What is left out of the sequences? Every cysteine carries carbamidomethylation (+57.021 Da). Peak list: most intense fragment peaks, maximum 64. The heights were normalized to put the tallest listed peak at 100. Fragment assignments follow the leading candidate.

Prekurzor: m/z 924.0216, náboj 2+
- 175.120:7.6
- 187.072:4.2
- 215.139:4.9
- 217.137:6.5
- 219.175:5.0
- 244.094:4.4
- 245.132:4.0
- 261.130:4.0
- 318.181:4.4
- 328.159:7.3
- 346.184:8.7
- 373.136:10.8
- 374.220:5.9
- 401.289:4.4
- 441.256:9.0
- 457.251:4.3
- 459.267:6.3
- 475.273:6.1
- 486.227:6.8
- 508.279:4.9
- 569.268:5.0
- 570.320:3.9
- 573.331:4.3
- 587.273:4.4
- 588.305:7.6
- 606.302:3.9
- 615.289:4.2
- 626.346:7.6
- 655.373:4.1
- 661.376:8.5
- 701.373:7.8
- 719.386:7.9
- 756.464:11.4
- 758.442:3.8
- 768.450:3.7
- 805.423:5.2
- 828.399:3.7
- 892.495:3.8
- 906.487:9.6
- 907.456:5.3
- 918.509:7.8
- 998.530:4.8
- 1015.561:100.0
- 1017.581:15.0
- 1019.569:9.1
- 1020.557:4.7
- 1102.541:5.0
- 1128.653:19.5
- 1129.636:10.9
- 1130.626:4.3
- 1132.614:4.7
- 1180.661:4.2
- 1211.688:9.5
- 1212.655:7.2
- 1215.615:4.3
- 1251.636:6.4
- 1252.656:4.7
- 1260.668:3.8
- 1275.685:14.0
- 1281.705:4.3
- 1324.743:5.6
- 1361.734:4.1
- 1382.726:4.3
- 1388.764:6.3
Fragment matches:
175.120 → y1
215.139 → int. LT
217.137 → a2
245.132 → b2
261.130 → int. LM[Oxidation]
318.181 → a3
346.184 → b3
401.289 → y3
441.256 → b4-H2O
459.267 → b4
508.279 → y9(2+)
573.331 → y5
701.373 → b6-H2O
719.386 → b6
918.509 → y8
998.530 → y9-NH3
1015.561 → y9
1128.653 → y10
1211.688 → y11-CH4SO
1275.685 → y11
1388.764 → y12
Rank 1: MLTLLM[Oxidation]LPPTFGDLLR
Estimated confidence: 0.99
Alternatives: none
Elemental formula: C85H143N19O22S2; Mass error: +10.3 ppm; Backbone bonds with an ion: 10 of 15; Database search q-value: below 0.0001; Precursor neutral mass: 1846.029 Da; Residues whose order the peaks leave open: M1-L2, P9-F11, G12-D13

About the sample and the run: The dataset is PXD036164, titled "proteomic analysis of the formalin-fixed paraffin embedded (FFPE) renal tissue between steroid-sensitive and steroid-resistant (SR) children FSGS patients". The biological material was derived from Homo sapiens. Sample conditions: material: kidney biopsy, formalin-fixed paraffin-embedded; clinical group: focal segmental glomerulosclerosis (children). The proteins underwent trypsin digestion. MS2 spectra: HCD, acquired on Q Exactive HF.